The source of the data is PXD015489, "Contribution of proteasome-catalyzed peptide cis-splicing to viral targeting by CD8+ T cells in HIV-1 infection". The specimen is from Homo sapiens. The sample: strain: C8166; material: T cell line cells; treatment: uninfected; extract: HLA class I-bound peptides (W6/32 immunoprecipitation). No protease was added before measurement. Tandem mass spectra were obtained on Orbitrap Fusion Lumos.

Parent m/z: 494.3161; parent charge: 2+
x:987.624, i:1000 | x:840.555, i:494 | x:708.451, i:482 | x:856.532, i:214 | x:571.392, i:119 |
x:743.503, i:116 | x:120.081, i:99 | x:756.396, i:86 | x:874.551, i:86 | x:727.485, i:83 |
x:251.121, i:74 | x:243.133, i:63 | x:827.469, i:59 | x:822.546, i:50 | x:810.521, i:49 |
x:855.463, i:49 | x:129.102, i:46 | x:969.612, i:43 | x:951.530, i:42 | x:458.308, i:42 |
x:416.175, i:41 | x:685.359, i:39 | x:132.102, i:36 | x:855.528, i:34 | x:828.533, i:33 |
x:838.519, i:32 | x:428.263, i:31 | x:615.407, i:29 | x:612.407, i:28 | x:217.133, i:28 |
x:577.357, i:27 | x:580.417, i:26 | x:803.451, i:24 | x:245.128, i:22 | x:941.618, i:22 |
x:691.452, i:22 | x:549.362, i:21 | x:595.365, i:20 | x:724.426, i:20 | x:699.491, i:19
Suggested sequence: FPKKLLEL (0.99)
Mods: none
Formula: C49H82N10O11
Theoretical neutral mass: 986.6165 Da
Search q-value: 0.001
Marked peaks:
precursor 987.624
y7 840.555
b7 856.532
y6 743.503
imm(F) 120.081
b6 727.485
y2-H2O 243.133
y7-H2O 822.546
y1 132.102
a7 828.533
b7-H2O 838.519
y5 615.407
a2 217.133
PKKLL internal 580.417
b2 245.128
a6 699.491
Apparently also in the isolation window: MFHIRAVI, 2+, precursor 493.78. Ions: b3 416.175, y4 458.308, y5 571.392, b5 685.359, y6 708.451, b6 756.396, b7 855.463